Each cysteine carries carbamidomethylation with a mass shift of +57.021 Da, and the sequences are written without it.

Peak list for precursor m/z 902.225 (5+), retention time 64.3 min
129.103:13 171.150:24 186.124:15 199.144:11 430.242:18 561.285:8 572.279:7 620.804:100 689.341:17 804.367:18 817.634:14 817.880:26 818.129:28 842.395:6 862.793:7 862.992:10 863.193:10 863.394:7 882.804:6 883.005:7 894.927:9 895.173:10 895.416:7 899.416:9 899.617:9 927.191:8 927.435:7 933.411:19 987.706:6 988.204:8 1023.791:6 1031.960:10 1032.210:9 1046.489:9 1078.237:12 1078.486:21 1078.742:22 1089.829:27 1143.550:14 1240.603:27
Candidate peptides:
#1 VVGKDYLLCDYNRDGDSYRSPWSNKYDPPLEDGAMPSAR | 60%
Fragment matches:
620.804 y12++
1240.603 y12
1089.829 b27+++
171.150 a2
933.411 y9
804.367 y8
430.242 y4
689.341 y7
186.124 internal GK
1143.550 y11
199.144 b2
1046.489 y10
561.285 y5
572.279 y11++

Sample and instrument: Sample origin: Homo sapiens. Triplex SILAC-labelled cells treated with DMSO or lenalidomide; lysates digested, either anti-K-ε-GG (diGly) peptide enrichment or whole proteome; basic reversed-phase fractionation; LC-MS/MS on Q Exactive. For digestion, trypsin was used. Tandem mass spectra were obtained by HCD.